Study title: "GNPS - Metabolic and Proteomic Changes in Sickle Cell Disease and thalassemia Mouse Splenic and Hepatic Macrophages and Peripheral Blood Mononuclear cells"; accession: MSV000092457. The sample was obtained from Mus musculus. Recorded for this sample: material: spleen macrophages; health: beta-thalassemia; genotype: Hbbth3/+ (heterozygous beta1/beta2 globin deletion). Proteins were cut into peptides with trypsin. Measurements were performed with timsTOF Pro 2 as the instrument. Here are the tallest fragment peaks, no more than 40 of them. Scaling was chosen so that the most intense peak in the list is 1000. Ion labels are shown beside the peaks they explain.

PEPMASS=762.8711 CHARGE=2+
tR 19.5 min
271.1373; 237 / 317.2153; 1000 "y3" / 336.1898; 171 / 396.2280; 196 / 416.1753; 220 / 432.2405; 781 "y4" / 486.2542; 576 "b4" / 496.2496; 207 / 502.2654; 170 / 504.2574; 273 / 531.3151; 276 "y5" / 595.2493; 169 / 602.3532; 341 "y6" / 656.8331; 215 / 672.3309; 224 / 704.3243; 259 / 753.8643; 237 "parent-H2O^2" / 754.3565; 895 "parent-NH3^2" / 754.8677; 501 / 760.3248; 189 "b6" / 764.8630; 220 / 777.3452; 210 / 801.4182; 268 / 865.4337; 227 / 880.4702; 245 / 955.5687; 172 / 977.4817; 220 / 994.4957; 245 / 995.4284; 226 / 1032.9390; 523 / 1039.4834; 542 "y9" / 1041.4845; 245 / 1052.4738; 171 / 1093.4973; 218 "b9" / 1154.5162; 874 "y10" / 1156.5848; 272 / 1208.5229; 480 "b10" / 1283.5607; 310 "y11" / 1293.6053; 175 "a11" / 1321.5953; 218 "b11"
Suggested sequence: KLEN[+0.9840]C[+57.0215]NYAVDLGK (prob. 0.99)
Modifications: deamidation on N4 and carbamidomethylation on C5
Theoretical neutral mass: 1523.7290 Da
Mass error: -0.9 ppm
Matched intensity: 54%
Bond coverage: 9 of 12
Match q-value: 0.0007
Protein match: Plastin-2 (Lcp1, Q61233)
Protein positions: 456-468
Taxon: Mus musculus
Measured neutral mass: 1523.728 Da